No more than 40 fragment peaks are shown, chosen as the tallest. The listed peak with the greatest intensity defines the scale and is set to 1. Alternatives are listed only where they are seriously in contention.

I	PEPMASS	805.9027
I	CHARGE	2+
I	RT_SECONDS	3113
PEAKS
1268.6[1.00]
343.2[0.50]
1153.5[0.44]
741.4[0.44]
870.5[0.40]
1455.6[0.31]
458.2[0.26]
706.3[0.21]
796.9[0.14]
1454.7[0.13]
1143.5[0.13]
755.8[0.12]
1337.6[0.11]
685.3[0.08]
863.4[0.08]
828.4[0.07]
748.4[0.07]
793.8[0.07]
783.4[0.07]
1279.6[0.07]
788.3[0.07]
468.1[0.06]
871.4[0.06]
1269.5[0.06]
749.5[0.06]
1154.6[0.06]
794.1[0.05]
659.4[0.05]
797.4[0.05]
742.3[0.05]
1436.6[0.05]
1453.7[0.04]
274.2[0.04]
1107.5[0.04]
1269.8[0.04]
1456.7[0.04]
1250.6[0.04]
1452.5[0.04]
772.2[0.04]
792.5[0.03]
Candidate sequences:
#1 (tmtpro)-YGTDSPIDDPAR - 99%
Modified residues: a TMTpro tag on the N-terminus | Molecular formula: C63[13C]7H108N16[15N]2O25 | Precursor error: -0.0 ppm | Backbone bonds with an ion: 6 of 11 | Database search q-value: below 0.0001
Peak assignments: y_3 343.2; y_4 458.2; b_1 468.1; b_4 741.4; b_4 isotope 742.3; y_7 783.4; precursor-H2O^2 796.9; b_5 828.4; y_8 870.5; y_8 isotope 871.4; y_11 1143.5; b_8 1153.5; b_8 isotope 1154.6; b_9-H2O 1250.6; b_9 1268.6; b_9 isotope 1269.5; a_10 1337.6; b_11 1436.6

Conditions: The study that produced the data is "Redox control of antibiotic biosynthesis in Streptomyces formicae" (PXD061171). Species of origin: Streptomyces formicae. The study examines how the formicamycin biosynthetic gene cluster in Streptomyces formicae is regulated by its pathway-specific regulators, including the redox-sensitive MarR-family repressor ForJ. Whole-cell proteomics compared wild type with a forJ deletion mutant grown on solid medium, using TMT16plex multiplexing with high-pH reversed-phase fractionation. Conditions of this sample: material: whole-cell biomass; medium: SFM agar; time: 5 days growth. Proteins were digested with trypsin. The spectra come from Orbitrap Eclipse, and fragmentation was by CID. Fragment tolerance: 0.5 m/z.